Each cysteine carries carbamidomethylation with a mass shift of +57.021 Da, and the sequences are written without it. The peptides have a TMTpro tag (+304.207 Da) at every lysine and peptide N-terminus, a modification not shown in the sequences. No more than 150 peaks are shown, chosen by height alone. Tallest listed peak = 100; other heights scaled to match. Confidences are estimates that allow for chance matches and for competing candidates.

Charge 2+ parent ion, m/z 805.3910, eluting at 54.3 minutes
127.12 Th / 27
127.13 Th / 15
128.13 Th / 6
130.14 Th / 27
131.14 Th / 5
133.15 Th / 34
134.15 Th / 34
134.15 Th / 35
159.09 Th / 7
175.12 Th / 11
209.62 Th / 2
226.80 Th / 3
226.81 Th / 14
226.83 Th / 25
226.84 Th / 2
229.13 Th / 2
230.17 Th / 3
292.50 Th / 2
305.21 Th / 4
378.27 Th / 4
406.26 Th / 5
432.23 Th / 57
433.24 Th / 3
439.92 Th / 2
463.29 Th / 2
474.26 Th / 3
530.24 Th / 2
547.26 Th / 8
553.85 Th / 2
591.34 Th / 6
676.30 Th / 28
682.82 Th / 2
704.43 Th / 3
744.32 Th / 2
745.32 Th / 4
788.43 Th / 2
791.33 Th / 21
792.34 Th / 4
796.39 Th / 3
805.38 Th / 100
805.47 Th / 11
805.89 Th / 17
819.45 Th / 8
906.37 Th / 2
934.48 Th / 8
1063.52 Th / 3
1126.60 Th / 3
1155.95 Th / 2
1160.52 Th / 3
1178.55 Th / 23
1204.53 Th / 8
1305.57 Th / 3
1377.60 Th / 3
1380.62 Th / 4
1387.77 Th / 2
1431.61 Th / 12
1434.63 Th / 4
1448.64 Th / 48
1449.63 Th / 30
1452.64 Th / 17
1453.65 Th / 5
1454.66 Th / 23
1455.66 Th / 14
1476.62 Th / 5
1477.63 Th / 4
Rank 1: TGQLDDEDWAR [near certain]
Mods: only the fixed ones | Precursor error: -1.9 ppm | Share of listed intensity explained: 52% | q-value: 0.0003 | Observed mass: 1608.767 Da
Fragment assignments: [(175.12, "y1+"), (432.23, "y3+"), (547.26, "y4+"), (676.30, "y5+"), (791.33, "y6+"), (1204.53, "y10+"), (406.26, "b1+"), (463.29, "b2+"), (591.34, "b3+"), (704.43, "b4+"), (819.45, "b5+"), (934.48, "b6+"), (1063.52, "b7+"), (1178.55, "b8+"), (229.13, "y2-NH3+"), (530.24, "y4-NH3+"), (378.27, "a1+"), (796.39, "parent-H2O++"), (159.09, "imm(W)"), (305.21, "whole tag"), (127.12, "reporter"), (127.13, "reporter"), (128.13, "reporter"), (130.14, "reporter"), (131.14, "reporter"), (133.15, "reporter"), (134.15, "reporter"), (134.15, "reporter"), (433.24, "y3+ 13C"), (792.34, "y6+ 13C")]

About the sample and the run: Digestion enzyme: trypsin. Run on Orbitrap Fusion Lumos.